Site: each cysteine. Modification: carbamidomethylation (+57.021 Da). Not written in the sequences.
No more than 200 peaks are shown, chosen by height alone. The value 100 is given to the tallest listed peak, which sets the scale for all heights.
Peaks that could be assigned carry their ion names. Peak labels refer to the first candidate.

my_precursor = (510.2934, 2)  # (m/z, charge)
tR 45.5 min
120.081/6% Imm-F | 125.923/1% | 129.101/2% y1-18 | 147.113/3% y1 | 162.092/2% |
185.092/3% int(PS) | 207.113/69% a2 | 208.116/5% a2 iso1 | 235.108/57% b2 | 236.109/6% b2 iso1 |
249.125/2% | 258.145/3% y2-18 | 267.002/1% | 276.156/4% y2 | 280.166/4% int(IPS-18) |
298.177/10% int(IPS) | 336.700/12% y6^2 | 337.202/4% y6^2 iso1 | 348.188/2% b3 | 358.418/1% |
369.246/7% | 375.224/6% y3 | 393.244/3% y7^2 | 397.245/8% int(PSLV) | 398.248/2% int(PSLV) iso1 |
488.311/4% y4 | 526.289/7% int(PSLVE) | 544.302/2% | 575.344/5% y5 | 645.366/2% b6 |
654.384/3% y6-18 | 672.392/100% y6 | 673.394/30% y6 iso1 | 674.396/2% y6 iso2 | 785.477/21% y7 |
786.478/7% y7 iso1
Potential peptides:
* SFIPSLVEK [0.99]
Elemental formula: C48H78N10O14; Mass error: +2.3 ppm; Explained intensity: 96%; Species: Homo sapiens; Order taken from the database: S1-F2

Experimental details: Sample origin: Homo sapiens. Recorded for this sample: material: cell lysate affinity pull-down. The protease here was trypsin. Fragmentation was carried out by HCD, with Q Exactive Plus as the instrument.